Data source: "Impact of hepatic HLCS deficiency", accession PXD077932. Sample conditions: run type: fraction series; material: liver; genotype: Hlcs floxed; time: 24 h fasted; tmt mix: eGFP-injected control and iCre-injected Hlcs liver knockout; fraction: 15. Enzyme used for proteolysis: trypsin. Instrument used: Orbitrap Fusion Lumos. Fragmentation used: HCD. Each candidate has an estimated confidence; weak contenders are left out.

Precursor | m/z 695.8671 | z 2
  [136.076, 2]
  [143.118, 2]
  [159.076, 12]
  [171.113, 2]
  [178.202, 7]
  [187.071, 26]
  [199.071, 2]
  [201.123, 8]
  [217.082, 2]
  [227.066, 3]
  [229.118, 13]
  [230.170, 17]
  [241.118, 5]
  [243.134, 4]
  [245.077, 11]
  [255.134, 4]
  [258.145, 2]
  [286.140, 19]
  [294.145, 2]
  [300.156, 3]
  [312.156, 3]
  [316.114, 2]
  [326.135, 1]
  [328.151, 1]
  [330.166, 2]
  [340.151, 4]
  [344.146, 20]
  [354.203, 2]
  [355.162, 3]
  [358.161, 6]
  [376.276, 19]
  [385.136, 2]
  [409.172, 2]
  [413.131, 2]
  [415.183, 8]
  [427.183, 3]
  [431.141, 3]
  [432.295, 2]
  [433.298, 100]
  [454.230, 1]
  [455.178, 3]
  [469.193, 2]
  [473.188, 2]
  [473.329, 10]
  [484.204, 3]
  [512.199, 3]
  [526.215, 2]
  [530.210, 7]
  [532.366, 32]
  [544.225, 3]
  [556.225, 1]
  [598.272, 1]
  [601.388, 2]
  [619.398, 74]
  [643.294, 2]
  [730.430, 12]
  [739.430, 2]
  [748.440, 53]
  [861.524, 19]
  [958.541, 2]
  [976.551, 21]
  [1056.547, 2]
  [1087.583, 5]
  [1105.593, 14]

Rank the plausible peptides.
DAVEDLESVGK[+229.1629], probability 99%

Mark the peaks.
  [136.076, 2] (unassigned)
  [143.118, 2] (AV-28 internal)
  [159.076, 12] (a2)
  [171.113, 2] (AV internal)
  [178.202, 7] (unassigned)
  [187.071, 26] (b2)
  [199.071, 2] (ES-18 internal)
  [201.123, 8] (VE-28 internal)
  [217.082, 2] (ES internal)
  [227.066, 3] (ED-18 internal)
  [229.118, 13] (VE internal)
  [230.170, 17] (cleaved tag)
  [241.118, 5] (unassigned)
  [243.134, 4] (LE internal)
  [245.077, 11] (ED internal)
  [255.134, 4] (unassigned)
  [258.145, 2] (a3)
  [286.140, 19] (b3)
  [294.145, 2] (unassigned)
  [300.156, 3] (AVE internal)
  [312.156, 3] (LES-18 internal)
  [316.114, 2] (unassigned)
  [326.135, 1] (VED-18 internal)
  [328.151, 1] (unassigned)
  [330.166, 2] (LES internal)
  [340.151, 4] (EDL-18 internal)
  [344.146, 20] (VED internal)
  [354.203, 2] (unassigned)
  [355.162, 3] (unassigned)
  [358.161, 6] (EDL internal)
  [376.276, 19] (y1)
  [385.136, 2] (unassigned)
  [409.172, 2] (unassigned)
  [413.131, 2] (unassigned)
  [415.183, 8] (b4)
  [427.183, 3] (unassigned)
  [431.141, 3] (unassigned)
  [432.295, 2] (unassigned)
  [433.298, 100] (y2)
  [454.230, 1] (unassigned)
  [455.178, 3] (unassigned)
  [469.193, 2] (unassigned)
  [473.188, 2] (unassigned)
  [473.329, 10] (unassigned)
  [484.204, 3] (unassigned)
  [512.199, 3] (b5-18)
  [526.215, 2] (unassigned)
  [530.210, 7] (b5)
  [532.366, 32] (y3)
  [544.225, 3] (unassigned)
  [556.225, 1] (unassigned)
  [598.272, 1] (unassigned)
  [601.388, 2] (y4-18)
  [619.398, 74] (y4)
  [643.294, 2] (b6)
  [730.430, 12] (y5-18)
  [739.430, 2] (unassigned)
  [748.440, 53] (y5)
  [861.524, 19] (y6)
  [958.541, 2] (y7-18)
  [976.551, 21] (y7)
  [1056.547, 2] (unassigned)
  [1087.583, 5] (y8-18)
  [1105.593, 14] (y8)

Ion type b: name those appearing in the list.
b2, b3, b4, b5 and b6.

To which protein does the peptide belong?
Dermcidin (DCD, P81605, Homo sapiens), residues 86 to 96.